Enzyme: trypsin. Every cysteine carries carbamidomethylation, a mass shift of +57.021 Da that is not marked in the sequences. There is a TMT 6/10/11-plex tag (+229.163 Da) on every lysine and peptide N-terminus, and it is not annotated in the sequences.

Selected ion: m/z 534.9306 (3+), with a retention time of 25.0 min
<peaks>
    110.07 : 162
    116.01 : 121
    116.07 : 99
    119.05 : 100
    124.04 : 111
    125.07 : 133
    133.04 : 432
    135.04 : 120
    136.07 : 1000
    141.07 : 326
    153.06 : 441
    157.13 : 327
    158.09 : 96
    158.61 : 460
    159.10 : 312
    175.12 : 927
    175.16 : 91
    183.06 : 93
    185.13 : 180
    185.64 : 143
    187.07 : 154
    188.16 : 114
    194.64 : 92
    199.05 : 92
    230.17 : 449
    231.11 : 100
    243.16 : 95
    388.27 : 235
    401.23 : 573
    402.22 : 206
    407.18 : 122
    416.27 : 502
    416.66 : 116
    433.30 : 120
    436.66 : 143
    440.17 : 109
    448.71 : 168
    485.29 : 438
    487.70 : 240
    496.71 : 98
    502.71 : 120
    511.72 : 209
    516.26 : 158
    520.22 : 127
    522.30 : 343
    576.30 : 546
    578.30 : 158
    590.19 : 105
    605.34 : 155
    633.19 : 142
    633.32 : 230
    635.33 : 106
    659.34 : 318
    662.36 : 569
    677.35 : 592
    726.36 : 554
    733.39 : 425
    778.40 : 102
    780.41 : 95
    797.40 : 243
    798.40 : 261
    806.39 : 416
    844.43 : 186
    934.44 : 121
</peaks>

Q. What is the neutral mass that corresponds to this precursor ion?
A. 1601.770 Da, from (m/z − 1.00728) × 3.

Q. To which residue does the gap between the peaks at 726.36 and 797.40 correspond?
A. Observed difference: 71.04. Matching residue: alanine (A). Residue mass: 71.04.

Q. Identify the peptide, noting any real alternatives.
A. {"SVCTEAGM(ox)YAIR": "99%"}

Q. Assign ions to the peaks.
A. 133.04 immonium C(cam); 136.07 immonium Y; 158.09 y1-NH3; 175.12 y1; 230.17 cleaved tag; 388.27 a2; 416.27 b2; 522.30 y4; 576.30 b3; 605.34 y5-CH4SO; 659.34 b4-H2O; 662.36 y6-CH4SO; 677.35 b4; 726.36 y6; 733.39 y7-CH4SO; 778.40 a5; 797.40 y7; 806.39 b5; 934.44 b7

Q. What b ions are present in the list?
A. b2, b3, b4, b5 and b7.

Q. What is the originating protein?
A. Regulatory particle triple-A ATPase subunit 1 (HaLaN_24224, A0A6A0A276, Haematococcus lacustris), residues 229 to 240.

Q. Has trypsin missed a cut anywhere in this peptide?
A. No, none.